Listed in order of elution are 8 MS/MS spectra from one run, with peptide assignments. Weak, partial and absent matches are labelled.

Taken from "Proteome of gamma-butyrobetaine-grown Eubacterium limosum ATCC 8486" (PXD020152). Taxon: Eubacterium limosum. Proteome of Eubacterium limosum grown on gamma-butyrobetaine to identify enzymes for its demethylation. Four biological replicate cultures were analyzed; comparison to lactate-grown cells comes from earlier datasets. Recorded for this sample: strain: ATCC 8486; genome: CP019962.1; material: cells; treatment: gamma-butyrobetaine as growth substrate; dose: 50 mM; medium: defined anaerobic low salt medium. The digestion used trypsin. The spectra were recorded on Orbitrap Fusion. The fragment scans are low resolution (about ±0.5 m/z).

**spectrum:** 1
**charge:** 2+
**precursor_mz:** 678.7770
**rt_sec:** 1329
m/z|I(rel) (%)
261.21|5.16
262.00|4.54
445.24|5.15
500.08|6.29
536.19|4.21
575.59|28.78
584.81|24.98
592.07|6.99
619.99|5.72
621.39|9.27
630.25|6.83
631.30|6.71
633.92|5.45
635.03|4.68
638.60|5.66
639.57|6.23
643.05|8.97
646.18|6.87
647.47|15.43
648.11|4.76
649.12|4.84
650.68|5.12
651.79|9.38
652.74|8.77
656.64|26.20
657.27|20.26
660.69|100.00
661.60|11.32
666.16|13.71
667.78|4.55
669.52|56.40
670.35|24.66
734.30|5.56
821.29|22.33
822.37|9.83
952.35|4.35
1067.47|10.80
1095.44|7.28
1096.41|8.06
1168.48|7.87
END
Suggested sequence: STTN[+0.9840]MSEDDIDK [almost certain, 99%]
Modified residues: deamidation on N4 | Formula: C52H85N13O27S | Calculated mass: 1355.5399 Da | Error: -0.3 ppm
Peak identities: 669.52 prec-H2O²⁺, 584.81 y10²⁺, 821.29 y7, 1067.47 y9, 822.37 y7 iso1, 1168.48 y10, 1095.44 b10, 952.35 y8, 536.19 b5

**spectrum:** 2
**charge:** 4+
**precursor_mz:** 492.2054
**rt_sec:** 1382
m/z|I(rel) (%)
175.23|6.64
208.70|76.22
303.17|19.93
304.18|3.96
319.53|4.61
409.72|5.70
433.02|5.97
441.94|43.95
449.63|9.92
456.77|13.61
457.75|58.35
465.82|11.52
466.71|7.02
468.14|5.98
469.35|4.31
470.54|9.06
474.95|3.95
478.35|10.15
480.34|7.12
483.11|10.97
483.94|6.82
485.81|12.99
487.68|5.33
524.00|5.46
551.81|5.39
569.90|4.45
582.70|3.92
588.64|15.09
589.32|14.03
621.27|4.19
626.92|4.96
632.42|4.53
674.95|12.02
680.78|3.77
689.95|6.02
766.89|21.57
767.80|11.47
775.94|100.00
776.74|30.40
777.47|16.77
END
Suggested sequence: SDGHC[+57.0215]C[+57.0215]FFHDN[+0.9840]GDIKR [highly likely, 85%]
Modified residues: carbamidomethylation on C5, carbamidomethylation on C6 and deamidation on N11 | Formula: C81H116N26O28S2 | Calculated mass: 1964.7894 Da | Error: +1.6 ppm
Peak identities: 775.94 b13²⁺, 208.70 y3²⁺, 766.89 b13-H2O²⁺, 303.17 y2, 588.64 y5 or y14³⁺, 478.35 y8²⁺, 689.95 b11²⁺, 551.81 y9²⁺, 632.42 b10²⁺

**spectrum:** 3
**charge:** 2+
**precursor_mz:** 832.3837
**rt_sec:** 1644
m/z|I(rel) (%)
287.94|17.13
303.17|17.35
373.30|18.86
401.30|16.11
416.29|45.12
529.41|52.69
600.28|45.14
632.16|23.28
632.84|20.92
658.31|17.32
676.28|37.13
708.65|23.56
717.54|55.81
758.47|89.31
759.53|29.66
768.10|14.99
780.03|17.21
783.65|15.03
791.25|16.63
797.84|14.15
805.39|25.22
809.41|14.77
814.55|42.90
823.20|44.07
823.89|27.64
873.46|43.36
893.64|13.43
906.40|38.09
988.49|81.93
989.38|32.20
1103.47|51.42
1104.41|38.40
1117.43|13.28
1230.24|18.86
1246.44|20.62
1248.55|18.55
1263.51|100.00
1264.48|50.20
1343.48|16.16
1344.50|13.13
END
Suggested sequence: TEGIC[+57.0215]DN[+0.9840]DGTALIQR [almost certain, 99%]
Modified residues: carbamidomethylation on C5 and deamidation on N7 | Formula: C66H110N20O28S | Calculated mass: 1662.7519 Da | Error: +0.6 ppm
Peak identities: 1263.51 y11, 758.47 y7, 988.49 y9, 717.54 y13²⁺, 529.41 y4, 1103.47 y10, 1264.48 y11 iso1, 600.28 y5, 416.29 y3, 823.20 prec-H2O²⁺, 873.46 y8, 1104.41 y10 iso1, 906.40 b8, 676.28 b6, 989.38 y9 iso1, 759.53 y7 iso1, 632.16 y11²⁺, 1246.44 y11-NH3, 373.30 a4, 1248.55 b12, 303.17 y2, 658.31 b6-H2O, 791.25 b7, 401.30 b4, 1117.43 b11-H2O

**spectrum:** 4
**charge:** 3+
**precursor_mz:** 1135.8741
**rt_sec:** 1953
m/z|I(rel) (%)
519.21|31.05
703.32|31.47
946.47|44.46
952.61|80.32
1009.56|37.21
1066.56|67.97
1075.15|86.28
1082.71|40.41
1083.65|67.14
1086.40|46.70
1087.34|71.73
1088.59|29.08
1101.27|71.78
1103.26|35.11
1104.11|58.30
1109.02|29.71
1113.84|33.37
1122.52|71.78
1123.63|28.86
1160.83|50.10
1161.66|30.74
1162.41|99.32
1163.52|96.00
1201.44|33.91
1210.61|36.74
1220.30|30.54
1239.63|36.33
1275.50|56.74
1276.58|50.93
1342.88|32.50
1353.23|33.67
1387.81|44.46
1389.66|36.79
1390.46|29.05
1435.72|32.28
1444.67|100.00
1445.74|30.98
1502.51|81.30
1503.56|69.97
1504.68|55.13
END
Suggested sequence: ALSYLAHSSGVN[+0.9840]GMIGGQTGDILSENEAINEEK [more likely than not, 80%]
Peak identities: 1444.67 b29²⁺, 1162.41 y10, 1502.51 b15, 952.61 y18²⁺, 1122.52 b23²⁺, 1275.50 y11, 1276.58 y11 iso1, 1160.83 y22²⁺, 1086.40 b11, 946.47 y8, 1387.81 b28²⁺, 1009.56 b21²⁺, 1389.66 b14, 1103.26 y21²⁺, 1201.44 b12, 703.32 y6, 519.21 y4, 1390.46 b14 iso1

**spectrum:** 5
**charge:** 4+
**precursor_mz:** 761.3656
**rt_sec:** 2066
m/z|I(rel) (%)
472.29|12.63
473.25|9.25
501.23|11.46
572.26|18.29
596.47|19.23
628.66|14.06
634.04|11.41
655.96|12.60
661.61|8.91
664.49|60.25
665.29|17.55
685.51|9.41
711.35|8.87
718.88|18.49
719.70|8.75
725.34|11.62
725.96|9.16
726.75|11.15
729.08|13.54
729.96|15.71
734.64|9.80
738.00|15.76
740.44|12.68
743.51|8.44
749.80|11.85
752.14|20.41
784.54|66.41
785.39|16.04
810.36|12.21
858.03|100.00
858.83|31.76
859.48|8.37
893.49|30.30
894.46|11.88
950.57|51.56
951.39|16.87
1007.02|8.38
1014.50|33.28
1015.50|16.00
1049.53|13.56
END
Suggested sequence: KLQILEEC[+57.0215]GANAFMDLSTGDDIDAMRK via the M+1 peak [highly likely, 90%]
Modified residues: carbamidomethylation on C8 | Formula: C127H209N35O45S3 | Calculated mass: 3040.4304 Da
Peak identities: 858.03 y15²⁺, 784.54 y14²⁺, 664.49 b12²⁺, 950.57 y17²⁺, 1014.50 b8 or y19²⁺, 893.49 y16²⁺, 596.47 b5, 718.88 y13²⁺, 738.00 b13²⁺, 729.08 b13-H2O²⁺, 725.34 b6

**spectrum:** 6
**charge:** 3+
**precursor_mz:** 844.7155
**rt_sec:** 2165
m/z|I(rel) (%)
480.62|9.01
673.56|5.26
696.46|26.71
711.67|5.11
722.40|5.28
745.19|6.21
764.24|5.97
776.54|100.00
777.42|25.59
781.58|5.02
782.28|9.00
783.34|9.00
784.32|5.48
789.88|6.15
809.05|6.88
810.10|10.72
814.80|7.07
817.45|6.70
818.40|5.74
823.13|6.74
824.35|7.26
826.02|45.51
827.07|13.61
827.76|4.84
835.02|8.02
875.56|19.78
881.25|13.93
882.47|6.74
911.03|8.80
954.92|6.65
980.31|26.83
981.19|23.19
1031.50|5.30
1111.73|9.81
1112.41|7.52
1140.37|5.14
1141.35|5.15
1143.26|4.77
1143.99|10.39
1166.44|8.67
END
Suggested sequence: FDGDEFAVVC[+57.0215]PGAGEEELEAVYK via the M+1 peak [highly likely, 90%]
Modified residues: carbamidomethylation on C10 | Formula: C112H163N25O40S | Calculated mass: 2530.1210 Da
Peak identities: 776.54 y14²⁺ or b15²⁺, 826.02 y15²⁺, 980.31 y8 or b9, 696.46 y13²⁺, 875.56 y16²⁺, 881.25 b8, 1111.73 b21²⁺, 782.28 b7, 911.03 y17²⁺, 1166.44 y10, 1112.41 a10, 764.24 b7-H2O, 722.40 y6, 1140.37 b10, 711.67 b14²⁺

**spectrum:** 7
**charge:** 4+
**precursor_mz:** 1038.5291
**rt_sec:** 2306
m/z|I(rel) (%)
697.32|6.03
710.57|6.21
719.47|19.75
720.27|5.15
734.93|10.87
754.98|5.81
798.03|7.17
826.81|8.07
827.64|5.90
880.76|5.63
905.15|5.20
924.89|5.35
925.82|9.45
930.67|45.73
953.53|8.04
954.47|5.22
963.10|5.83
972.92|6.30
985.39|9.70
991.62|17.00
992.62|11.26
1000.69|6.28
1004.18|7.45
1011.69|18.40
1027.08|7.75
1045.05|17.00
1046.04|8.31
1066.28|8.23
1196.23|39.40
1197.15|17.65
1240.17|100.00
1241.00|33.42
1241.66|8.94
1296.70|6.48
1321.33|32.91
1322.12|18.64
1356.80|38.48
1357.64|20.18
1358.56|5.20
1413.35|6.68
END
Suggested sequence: QAIIDSVLLGEGQLAYSPLQAGPYNNPDIEKFDYNPAK via the M+2 peak [highly likely, 85%]
Modified residues: none | Formula: C188H286N46O60 | Calculated mass: 4148.0742 Da
Peak identities: 1196.23 y21²⁺, 1356.80 y24²⁺, 1321.33 y23²⁺, 991.62 y17²⁺, 985.39 y26³⁺ or b19²⁺, 1066.28 y29³⁺, 826.81 y22³⁺, 953.53 b9, 1027.08 y18²⁺, 798.03 y21³⁺, 1413.35 y25²⁺, 1296.70 a13, 963.10 y16²⁺, 954.47 b9 iso1

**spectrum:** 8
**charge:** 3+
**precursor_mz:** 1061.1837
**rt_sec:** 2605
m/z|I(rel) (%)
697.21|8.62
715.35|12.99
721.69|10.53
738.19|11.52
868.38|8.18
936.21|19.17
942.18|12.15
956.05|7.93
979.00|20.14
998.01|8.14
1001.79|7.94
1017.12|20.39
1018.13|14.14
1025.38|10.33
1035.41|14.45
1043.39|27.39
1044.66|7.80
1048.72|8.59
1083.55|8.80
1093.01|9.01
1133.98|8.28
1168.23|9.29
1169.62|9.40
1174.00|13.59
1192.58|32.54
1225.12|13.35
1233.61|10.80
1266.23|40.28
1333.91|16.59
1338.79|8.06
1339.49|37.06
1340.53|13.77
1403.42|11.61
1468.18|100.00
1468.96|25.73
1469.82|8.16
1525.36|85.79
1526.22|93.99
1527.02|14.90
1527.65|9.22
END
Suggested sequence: NGETITVQAEGPDEDTAIVELEAFFKENL via the M+2 peak [more likely than not, 70%]; alternatively NGETITVQAEGPDEDTAIVELEAFFKEN[+0.9840]L via the M+1 peak [less likely, 15%]
The extra dalton could be deamidation or an isotope peak.
Peak identities (top candidate): 1468.18 b27²⁺, 1339.49 b25²⁺, 1043.39 b10, 1035.41 b20²⁺, 715.35 b7, 1403.42 b26²⁺, 721.69 b14²⁺, 1133.98 y20²⁺, 868.38 y7, 1338.79 y11